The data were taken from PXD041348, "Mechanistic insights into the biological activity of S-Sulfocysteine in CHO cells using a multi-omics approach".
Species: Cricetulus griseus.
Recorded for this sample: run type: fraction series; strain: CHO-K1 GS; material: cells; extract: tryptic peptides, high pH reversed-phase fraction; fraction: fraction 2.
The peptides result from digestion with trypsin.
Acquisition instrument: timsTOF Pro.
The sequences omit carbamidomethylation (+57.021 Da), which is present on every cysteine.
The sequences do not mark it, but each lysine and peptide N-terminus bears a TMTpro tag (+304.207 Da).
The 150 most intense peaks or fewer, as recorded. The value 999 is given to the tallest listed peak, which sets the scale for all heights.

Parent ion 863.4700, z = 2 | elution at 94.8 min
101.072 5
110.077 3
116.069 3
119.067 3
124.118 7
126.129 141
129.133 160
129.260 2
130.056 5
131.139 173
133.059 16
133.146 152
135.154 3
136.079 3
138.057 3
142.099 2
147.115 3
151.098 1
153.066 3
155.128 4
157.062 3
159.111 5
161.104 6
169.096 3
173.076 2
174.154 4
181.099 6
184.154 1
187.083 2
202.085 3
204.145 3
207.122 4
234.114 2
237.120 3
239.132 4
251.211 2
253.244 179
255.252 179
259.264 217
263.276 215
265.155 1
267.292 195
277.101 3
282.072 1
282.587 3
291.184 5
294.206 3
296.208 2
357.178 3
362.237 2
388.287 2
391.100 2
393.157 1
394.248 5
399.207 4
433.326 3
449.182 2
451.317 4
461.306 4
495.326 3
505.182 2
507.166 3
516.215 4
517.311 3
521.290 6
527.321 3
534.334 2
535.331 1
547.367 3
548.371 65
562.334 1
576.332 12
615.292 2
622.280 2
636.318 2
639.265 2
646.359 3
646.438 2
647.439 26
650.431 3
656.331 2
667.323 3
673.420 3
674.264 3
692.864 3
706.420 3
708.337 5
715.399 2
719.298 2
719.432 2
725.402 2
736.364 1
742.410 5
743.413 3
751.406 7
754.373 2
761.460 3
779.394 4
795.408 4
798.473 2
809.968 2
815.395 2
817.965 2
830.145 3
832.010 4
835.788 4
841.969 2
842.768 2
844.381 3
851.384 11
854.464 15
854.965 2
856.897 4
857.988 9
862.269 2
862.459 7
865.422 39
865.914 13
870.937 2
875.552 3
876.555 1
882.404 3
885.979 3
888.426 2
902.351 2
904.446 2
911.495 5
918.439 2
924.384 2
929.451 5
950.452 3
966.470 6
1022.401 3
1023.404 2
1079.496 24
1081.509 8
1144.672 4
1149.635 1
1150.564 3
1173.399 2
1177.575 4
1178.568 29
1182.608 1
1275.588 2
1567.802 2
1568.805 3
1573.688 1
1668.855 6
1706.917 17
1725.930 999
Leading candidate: GVDCDIDVPK
Probability correct: 90%
Modified residues: only the fixed ones | Elemental formula: C62[13C]14H126N14[15N]4O24S | Calculated mass: 1724.9264 Da | Precursor mass error: -0.6 ppm | Matched intensity: 56% | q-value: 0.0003 | Order not shown by the fragments: I6-D7
Matched peaks: 1725.93 prec | 131.14 tag reporter | 129.13 tag reporter | 133.15 tag reporter | 126.13 tag reporter | 548.37 y2 | 1178.57 b8 | 647.44 y3 | 1079.50 b7 | 854.46 prec-H2O²⁺ | 576.33 b3 | 851.38 b5 | 451.32 y1 | 461.31 b2 | 1150.56 a8 | 135.15 tag reporter | 875.55 y5 | 854.97 prec-H2O²⁺ iso1 | 362.24 b1 | 736.36 b4 | 876.56 y5 iso1